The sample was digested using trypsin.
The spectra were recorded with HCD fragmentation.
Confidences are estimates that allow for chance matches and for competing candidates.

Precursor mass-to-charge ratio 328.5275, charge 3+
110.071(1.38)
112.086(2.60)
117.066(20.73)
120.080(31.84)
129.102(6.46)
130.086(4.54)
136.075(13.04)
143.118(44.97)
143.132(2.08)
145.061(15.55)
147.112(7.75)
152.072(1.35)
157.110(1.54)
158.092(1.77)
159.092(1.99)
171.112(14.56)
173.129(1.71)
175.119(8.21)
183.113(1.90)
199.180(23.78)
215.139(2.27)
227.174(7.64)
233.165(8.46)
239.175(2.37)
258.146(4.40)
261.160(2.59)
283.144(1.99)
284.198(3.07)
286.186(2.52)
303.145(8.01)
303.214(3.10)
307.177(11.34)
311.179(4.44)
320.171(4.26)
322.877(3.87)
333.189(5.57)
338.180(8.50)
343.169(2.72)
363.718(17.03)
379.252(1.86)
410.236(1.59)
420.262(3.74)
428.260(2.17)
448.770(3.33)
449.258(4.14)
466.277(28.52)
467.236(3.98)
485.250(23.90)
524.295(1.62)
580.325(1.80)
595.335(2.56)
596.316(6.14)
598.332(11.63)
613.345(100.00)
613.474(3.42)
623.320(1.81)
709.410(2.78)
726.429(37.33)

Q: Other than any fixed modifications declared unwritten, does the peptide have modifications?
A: No modifications to list.

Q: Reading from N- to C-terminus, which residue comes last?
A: Lysine, i.e. K.

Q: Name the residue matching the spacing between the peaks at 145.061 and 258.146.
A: The interval measures 113.085 and matches leucine or isoleucine (L/I), residue mass 113.084.

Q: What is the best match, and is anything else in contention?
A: SGLIFYRK
Estimated confidence: secure, 99%
Other possibilities: none in contention

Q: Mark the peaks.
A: 147.112 (y1), 303.214 (y2), 466.277 (y3), 613.345 (y4), 307.177 (y4++), 726.429 (y5), 363.718 (y5++), 420.262 (y6++), 448.770 (y7++), 145.061 (b2), 258.146 (b3), 129.102 (y1-H2O), 130.086 (y1-NH3), 286.186 (y2-NH3), 595.335 (y4-H2O), 596.316 (y4-NH3), 709.410 (y5-NH3), 117.066 (a2), 143.118 (internal GL-CO), 171.112 (internal GL), 199.180 (internal LI-CO), 227.174 (internal LI), 233.165 (internal IF-CO), 261.160 (internal IF), 284.198 (internal GLI), 320.171 (internal YR), 467.236 (internal FYR), 580.325 (internal IFYR), 112.086 (immonium R-NH3), 120.080 (immonium F), 136.075 (immonium Y)

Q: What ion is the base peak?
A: That peak, m/z 613.345, is y4: the last 4 residues (FYRK), charge 1+.

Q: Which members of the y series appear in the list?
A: y1, y2, y3, y4, y5, y6 and y7.